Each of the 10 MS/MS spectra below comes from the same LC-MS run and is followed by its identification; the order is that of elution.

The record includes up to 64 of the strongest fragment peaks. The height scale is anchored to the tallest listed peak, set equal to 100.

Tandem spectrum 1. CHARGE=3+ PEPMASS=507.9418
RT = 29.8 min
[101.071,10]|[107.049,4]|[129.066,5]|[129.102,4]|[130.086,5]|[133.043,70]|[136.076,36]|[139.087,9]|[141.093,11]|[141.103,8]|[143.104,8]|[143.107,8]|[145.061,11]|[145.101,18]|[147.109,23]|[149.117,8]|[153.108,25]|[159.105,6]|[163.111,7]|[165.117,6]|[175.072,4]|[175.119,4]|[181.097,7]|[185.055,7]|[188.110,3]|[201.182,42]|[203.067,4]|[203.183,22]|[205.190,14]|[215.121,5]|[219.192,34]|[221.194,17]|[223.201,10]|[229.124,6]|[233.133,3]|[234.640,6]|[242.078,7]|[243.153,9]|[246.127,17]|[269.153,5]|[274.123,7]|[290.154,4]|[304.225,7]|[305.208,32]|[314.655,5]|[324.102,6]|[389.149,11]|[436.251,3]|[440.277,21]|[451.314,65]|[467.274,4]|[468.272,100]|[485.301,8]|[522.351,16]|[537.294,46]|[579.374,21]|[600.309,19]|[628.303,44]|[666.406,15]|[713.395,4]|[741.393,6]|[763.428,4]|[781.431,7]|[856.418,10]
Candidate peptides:
#1 [iTRAQ8plex]-YC[Carbamidomethyl]LDSGAK[iTRAQ8plex], probability 0.99
Explained intensity: 49%
Matched peaks: 133.043 immonium C(cam) | 136.076 immonium Y | 305.208 intact tag | 389.149 C[Carbamidomethyl]LD internal | 440.277 a1 | 451.314 y1 | 468.272 b1 | 522.351 y2 | 579.374 y3 | 600.309 a2 | 628.303 b2 | 666.406 y4 | 713.395 a3 | 741.393 b3 | 763.428 y5-H2O | 781.431 y5 | 856.418 b4

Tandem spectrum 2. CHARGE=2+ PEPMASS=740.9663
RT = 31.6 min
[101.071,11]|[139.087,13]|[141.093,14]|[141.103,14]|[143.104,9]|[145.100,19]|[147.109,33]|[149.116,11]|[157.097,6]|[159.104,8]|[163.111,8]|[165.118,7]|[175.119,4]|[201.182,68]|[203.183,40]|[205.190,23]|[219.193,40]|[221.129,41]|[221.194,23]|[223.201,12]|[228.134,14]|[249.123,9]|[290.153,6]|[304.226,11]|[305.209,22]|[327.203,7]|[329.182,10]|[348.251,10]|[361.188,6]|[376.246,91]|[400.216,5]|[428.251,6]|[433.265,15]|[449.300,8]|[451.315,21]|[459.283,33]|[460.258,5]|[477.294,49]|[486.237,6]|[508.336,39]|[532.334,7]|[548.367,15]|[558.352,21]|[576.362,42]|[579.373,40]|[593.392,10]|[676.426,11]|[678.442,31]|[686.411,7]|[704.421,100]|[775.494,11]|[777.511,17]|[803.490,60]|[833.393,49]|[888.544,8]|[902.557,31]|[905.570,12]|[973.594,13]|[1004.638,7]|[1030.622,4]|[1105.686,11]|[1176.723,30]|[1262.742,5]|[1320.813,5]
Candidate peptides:
#1 [iTRAQ8plex]-ATVQVVAGK[iTRAQ8plex], probability 0.99
Explained intensity: 58%
Matched peaks: 101.071 immonium Q | 228.134 VQ internal | 305.209 intact tag | 327.203 VQV internal | 329.182 TVQ internal | 348.251 a1 | 376.246 b1 | 428.251 TVQV internal | 449.300 a2 | 451.315 y1 | 459.283 b2-H2O | 477.294 b2 | 508.336 y2 | 548.367 a3 | 558.352 b3-H2O | 576.362 b3 | 579.373 y3 | 676.426 a4 | 678.442 y4 | 686.411 b4-H2O | 704.421 b4 | 775.494 a5 | 777.511 y5 | 803.490 b5 | 888.544 y6-NH3 | 902.557 b6 | 905.570 y6 | 973.594 b7 | 1004.638 y7 | 1030.622 b8 | 1105.686 y8

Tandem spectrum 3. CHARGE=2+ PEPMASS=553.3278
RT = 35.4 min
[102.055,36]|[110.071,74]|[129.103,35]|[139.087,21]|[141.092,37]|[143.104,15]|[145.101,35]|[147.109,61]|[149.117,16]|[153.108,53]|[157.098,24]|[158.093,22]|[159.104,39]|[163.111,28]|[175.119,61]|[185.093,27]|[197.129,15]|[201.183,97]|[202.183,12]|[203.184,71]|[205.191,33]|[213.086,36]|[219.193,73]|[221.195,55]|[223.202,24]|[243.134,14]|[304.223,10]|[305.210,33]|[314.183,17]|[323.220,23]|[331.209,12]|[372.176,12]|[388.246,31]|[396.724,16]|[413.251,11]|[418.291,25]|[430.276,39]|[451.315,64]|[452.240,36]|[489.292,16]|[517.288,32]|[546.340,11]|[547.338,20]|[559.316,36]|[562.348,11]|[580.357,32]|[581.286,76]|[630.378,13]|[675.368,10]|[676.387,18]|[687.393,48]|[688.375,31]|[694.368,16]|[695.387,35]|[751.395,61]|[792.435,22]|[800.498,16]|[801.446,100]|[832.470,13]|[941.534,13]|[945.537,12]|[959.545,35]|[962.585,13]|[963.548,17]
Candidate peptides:
#1 [iTRAQ8plex]-LEEVGVR, probability 0.90
Explained intensity: 18%
Matched peaks: 102.055 immonium E | 158.093 y1-NH3 | 175.119 y1 | 305.210 intact tag | 314.183 y3-NH3 | 331.209 y3 | 413.251 y4-NH3 | 418.291 b1 | 430.276 y4 | 547.338 b2 | 559.316 y5 | 676.387 b3 | 688.375 y6 | 832.470 b5

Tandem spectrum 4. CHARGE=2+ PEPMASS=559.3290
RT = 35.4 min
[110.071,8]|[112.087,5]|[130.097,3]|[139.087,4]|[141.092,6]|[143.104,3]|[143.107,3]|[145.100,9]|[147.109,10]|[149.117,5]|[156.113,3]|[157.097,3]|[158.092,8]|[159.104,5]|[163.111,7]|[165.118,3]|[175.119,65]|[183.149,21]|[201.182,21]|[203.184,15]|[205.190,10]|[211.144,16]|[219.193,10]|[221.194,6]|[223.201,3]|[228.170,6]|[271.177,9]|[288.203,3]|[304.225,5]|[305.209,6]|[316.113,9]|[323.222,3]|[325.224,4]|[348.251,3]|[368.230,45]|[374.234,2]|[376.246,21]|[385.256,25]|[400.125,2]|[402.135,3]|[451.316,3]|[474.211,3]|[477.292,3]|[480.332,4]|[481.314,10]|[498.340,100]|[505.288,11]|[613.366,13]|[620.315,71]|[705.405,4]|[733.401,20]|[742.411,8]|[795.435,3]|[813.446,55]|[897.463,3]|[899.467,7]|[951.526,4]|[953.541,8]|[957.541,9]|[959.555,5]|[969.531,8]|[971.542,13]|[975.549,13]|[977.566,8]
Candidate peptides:
#1 [iTRAQ8plex]-AEDLPLR, probability 0.99
Explained intensity: 59%
Matched peaks: 112.087 immonium R-NH3 | 158.092 y1-NH3 | 175.119 y1 | 183.149 LP-CO internal | 211.144 LP internal | 271.177 y2-NH3 | 288.203 y2 | 348.251 a1 | 368.230 y3-NH3 | 376.246 b1 | 385.256 y3 | 477.292 a2 | 480.332 y4-H2O | 481.314 y4-NH3 | 498.340 y4 | 505.288 b2 | 613.366 y5 | 620.315 b3 | 705.405 a4 | 733.401 b4 | 742.411 y6

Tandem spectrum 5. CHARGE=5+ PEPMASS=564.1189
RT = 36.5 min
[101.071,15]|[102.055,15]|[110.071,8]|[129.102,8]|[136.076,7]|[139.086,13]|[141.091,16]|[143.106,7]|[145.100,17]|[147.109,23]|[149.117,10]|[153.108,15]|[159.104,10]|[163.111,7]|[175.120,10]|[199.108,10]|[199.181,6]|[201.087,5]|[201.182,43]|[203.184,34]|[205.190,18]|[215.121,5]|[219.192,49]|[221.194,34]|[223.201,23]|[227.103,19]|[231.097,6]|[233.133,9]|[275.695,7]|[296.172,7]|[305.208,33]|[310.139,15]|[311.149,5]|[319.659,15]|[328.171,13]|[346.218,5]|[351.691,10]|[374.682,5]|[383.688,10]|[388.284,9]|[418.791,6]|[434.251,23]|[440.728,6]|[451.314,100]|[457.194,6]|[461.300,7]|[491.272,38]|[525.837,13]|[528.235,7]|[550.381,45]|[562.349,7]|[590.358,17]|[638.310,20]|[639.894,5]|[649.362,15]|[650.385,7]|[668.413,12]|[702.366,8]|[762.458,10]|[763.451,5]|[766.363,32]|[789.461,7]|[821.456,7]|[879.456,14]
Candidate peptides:
#1 [iTRAQ8plex]-EGM[Oxidation]QLISEK[iTRAQ8plex]PETEAVVK[iTRAQ8plex], probability 0.90
Explained intensity: 35%
Matched peaks: 101.071 immonium Q | 102.055 immonium E | 275.695 y2++ | 305.208 intact tag | 434.251 b1 | 451.314 y1 | 491.272 b2 | 550.381 y2 | 638.310 b3 | 702.366 b4-CH4SO | 762.458 ISEK[iTRAQ8plex] internal | 766.363 b4

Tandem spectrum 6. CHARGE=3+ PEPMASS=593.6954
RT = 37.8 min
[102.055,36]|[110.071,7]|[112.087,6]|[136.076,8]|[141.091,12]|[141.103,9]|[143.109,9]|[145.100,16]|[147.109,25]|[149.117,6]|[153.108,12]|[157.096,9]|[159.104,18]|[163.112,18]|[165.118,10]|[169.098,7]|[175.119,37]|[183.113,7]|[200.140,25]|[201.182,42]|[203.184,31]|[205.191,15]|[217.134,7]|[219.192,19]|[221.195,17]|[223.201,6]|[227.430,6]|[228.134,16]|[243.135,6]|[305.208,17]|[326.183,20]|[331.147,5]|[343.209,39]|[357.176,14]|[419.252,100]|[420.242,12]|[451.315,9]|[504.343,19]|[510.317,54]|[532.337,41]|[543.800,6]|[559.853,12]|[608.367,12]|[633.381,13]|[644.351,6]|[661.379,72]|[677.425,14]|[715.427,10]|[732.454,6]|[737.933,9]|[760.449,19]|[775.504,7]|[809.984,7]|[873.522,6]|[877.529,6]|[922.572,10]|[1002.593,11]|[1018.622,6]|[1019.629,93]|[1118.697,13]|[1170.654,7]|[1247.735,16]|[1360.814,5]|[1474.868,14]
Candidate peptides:
#1 [iTRAQ8plex]-NIEVPFK[iTRAQ8plex]PAR, probability 0.99
Explained intensity: 58%
Matched peaks: 102.055 immonium E | 112.087 immonium R-NH3 | 141.103 PA-CO internal | 169.098 PA internal | 175.119 y1 | 243.135 IE internal | 326.183 y3-NH3 | 343.209 y3 | 419.252 b1 | 504.343 a2 | 510.317 y6++ | 532.337 b2 | 559.853 y7++ | 633.381 a3 | 644.351 b3-NH3 | 661.379 b3 | 677.425 PFK[iTRAQ8plex] internal | 732.454 a4 | 760.449 b4 | 775.504 y4 | 922.572 y5 | 1002.593 y6-NH3 | 1019.629 y6 | 1118.697 y7 | 1247.735 y8 | 1360.814 y9

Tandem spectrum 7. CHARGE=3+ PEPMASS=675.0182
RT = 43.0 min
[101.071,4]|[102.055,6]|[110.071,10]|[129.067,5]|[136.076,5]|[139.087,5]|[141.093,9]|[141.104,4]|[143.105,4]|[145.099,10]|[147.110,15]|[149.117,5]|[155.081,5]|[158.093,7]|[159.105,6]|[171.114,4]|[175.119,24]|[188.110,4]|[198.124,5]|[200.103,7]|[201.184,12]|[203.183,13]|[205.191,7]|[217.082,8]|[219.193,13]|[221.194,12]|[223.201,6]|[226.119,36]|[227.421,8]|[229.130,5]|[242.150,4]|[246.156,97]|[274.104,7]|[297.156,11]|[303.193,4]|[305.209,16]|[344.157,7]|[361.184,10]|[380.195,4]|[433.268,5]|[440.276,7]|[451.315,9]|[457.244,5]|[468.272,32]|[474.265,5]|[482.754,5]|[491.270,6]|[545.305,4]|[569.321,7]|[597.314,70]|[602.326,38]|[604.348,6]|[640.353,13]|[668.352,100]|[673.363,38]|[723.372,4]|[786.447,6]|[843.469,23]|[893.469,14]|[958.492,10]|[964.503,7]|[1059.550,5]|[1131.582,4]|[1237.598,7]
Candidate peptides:
#1 [iTRAQ8plex]-YEAPQATDGLAGALDAR, probability 0.99
Explained intensity: 75%
Matched peaks: 101.071 immonium Q | 102.055 immonium E | 129.067 AG internal | 136.076 immonium Y | 158.093 y1-NH3 | 171.114 GL internal | 175.119 y1 | 198.124 PQ-CO internal | 200.103 QA internal | 217.082 TD internal | 226.119 PQ internal | 229.130 y2-NH3 | 242.150 GLA internal | 246.156 y2 | 274.104 TDG internal | 297.156 APQ internal | 344.157 y3-NH3 | 361.184 y3 | 440.276 a1 | 457.244 y4-NH3 | 468.272 b1 | 474.265 y4 | 545.305 y5 | 569.321 a2 | 597.314 b2 | 602.326 y6 | 640.353 a3 | 668.352 b3 | 673.363 y7 | 786.447 y8 | 843.469 y9 | 893.469 b5 | 958.492 y10 | 964.503 b6 | 1059.550 y11 | 1237.598 b9

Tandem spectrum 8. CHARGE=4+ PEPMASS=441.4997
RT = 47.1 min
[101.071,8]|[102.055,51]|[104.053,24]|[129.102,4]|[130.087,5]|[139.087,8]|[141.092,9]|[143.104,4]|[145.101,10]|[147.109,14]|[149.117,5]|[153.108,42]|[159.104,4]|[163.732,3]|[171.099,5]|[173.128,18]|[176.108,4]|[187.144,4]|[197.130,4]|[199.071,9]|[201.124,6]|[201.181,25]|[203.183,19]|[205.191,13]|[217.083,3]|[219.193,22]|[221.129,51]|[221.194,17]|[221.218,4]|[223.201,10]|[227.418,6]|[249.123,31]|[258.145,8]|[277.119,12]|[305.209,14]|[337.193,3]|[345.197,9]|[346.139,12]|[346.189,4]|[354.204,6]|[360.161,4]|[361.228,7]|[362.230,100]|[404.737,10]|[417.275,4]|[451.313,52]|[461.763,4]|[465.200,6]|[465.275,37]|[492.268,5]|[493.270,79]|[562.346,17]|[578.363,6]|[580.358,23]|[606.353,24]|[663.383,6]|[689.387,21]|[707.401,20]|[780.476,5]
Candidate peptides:
#1 [iTRAQ8plex]-GMITFESLEK[iTRAQ8plex], probability 0.99
Explained intensity: 59%
Matched peaks: 102.055 immonium E | 104.053 immonium M | 221.129 TF-CO internal | 249.123 TF internal | 305.209 intact tag | 362.230 b1 | 451.313 y1 | 465.275 a2 | 493.270 b2 | 562.346 y2-H2O | 578.363 a3 | 580.358 y2 | 606.353 b3 | 689.387 b4-H2O | 707.401 b4 | 780.476 y4

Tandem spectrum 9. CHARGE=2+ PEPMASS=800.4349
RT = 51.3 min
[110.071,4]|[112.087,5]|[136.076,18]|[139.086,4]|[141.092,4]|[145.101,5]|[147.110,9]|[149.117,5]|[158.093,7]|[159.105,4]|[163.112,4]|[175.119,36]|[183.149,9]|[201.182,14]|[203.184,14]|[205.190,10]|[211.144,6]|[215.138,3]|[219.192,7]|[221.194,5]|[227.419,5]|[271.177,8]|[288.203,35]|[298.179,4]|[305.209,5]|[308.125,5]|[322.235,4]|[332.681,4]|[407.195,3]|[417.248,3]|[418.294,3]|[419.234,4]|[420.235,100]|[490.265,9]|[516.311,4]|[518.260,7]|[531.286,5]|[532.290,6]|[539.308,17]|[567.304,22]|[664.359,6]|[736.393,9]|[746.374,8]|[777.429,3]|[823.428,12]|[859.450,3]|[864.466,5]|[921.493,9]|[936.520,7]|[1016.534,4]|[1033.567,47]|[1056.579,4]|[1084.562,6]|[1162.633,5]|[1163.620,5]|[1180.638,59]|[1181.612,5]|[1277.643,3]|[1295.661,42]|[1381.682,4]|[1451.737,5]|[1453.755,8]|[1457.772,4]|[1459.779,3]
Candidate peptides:
#1 [iTRAQ8plex]-DFPLSGYVELR, probability 0.99
Explained intensity: 68%
Matched peaks: 112.087 immonium R-NH3 | 136.076 immonium Y | 158.093 y1-NH3 | 175.119 y1 | 183.149 PL-CO internal | 211.144 PL internal | 271.177 y2-NH3 | 288.203 y2 | 305.209 intact tag | 308.125 SGY internal | 407.195 SGYV internal | 417.248 y3 | 420.235 b1 | 516.311 y4 | 518.260 PLSGY internal | 539.308 a2 | 567.304 b2 | 664.359 b3 | 736.393 y6 | 777.429 b4 | 823.428 y7 | 864.466 b5 | 921.493 b6 | 936.520 y8 | 1016.534 y9-NH3 | 1033.567 y9 | 1084.562 b7 | 1162.633 y10-H2O | 1163.620 y10-NH3 | 1180.638 y10

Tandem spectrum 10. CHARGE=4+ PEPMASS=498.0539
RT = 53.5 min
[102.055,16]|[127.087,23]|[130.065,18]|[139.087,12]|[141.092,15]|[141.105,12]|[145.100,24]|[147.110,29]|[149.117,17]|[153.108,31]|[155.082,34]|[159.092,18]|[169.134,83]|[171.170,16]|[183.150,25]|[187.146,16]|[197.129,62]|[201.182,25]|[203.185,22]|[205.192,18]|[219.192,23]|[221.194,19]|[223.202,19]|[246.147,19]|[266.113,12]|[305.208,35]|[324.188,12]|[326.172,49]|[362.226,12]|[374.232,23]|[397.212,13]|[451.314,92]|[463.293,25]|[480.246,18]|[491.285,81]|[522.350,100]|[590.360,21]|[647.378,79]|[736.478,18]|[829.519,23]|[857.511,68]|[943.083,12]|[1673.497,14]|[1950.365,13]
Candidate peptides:
#1 [iTRAQ8plex]-WVGPLPVEATLAK[iTRAQ8plex], probability 0.99
Explained intensity: 44%
Matched peaks: 102.055 immonium E | 159.092 immonium W | 305.208 intact tag | 451.314 y1 | 463.293 a1 | 491.285 b1 | 522.350 y2 | 590.360 b2 | 647.378 b3 | 736.478 y4 | 829.519 a5 | 857.511 b5

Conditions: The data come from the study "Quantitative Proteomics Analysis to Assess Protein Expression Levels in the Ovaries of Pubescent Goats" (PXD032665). Biological source: Capra hircus. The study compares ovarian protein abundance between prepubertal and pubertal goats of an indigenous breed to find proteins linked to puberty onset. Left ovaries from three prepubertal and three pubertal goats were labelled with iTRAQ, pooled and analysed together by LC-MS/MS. Digestion protease: trypsin. Which instrument? Q Exactive HF.